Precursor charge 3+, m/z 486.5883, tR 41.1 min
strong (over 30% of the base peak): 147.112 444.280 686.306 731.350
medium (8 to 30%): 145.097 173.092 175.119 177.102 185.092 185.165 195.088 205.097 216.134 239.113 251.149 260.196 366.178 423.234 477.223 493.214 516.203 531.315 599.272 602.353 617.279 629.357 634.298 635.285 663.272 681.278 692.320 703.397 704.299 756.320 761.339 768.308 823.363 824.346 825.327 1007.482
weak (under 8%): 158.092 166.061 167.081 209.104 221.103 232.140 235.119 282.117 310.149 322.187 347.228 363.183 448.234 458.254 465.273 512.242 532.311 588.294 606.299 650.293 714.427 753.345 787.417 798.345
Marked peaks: y(6) at 686.306; a(2) at 185.165; y(1) at 175.119; y(5) at 599.272; y(7) at 823.363; y(9) at 1007.482; y(1)-NH3 at 158.092; y(4) at 512.242
Best candidate: VLHTALHSSSSYR
Confidence: almost certain, 99%
Modified residues: none
Formula: C63H100N20O20
Calculated monoisotopic mass: 1456.7423 Da
Error: +0.5 ppm
Backbone bonds with an ion: 6 of 12
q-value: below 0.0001
Protein: Ubiquitin-like protein 7 (UBL7, Q96S82)
Residues: 115-127
Organism: Homo sapiens
Precursor neutral mass: 1456.743 Da
Residues the ladder does not order: V1-T4, A5-L6, S10-Y12

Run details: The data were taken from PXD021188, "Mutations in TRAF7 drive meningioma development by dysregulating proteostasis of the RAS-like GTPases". The sample material stems from Homo sapiens. Recorded for this sample: material: primary meningeal cells; extract: tryptic digest, total proteome. Protein cleavage by trypsin. The mass spectrometer used for acquisition was Q Exactive HF.